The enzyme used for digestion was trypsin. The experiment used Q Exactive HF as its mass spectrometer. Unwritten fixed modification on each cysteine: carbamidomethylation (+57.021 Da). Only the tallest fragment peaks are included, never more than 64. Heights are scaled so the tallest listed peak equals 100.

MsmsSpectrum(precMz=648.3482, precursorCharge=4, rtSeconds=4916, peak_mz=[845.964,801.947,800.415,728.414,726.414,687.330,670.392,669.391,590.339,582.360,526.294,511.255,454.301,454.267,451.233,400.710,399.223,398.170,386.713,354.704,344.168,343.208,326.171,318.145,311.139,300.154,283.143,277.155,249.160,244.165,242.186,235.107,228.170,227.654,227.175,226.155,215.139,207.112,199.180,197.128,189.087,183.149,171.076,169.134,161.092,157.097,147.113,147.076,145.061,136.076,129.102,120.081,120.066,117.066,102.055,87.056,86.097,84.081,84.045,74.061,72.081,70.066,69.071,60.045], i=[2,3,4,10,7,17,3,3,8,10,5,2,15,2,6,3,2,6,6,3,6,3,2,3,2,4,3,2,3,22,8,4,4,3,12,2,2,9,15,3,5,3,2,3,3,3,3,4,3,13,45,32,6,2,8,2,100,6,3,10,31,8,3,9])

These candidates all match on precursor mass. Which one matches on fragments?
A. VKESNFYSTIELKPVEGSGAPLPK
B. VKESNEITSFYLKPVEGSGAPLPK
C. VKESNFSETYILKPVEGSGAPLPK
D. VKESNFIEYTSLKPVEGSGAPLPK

It is B, VKESNEITSFYLKPVEGSGAPLPK.

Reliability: very strong, 99%
Labelled peaks: {"147.113": "y1+", "74.061": "y1++", "244.165": "y2+", "454.301": "y4+", "227.654": "y4++", "582.360": "y6+", "669.391": "y7+", "726.414": "y8+", "526.294": "y11++", "590.339": "y12++", "728.414": "y14++", "801.947": "y15++", "228.170": "b2+", "687.330": "b6+", "344.168": "b6++", "800.415": "b7+", "400.710": "b7++", "451.233": "b8++", "129.102": "y1-H2O+", "226.155": "y2-H2O+", "354.704": "y8-H2O++", "117.066": "int(GS-CO)", "145.061": "int(GS)", "161.092": "int(TS-CO)", "169.134": "int(PV-CO)", "171.076": "int(TS-H2O)", "189.087": "int(TS)", "197.128": "int(PV)", "207.112": "int(SF-CO)", "215.139": "int(IT)", "235.107": "int(SF)", "242.186": "int(LK)", "249.160": "int(YL-CO)", "277.155": "int(YL)", "283.143": "int(FY-CO)", "311.139": "int(FY)", "326.171": "int(PVE)", "398.170": "int(SFY)", "454.267": "int(KPVE)", "511.255": "int(SFYL)", "60.045": "immonium S", "70.066": "immonium P", "72.081": "immonium V", "84.045": "immonium E-H2O", "84.081": "immonium K-NH3", "86.097": "immonium L/I", "87.056": "immonium N", "102.055": "immonium E", "120.081": "immonium F", "136.076": "immonium Y"}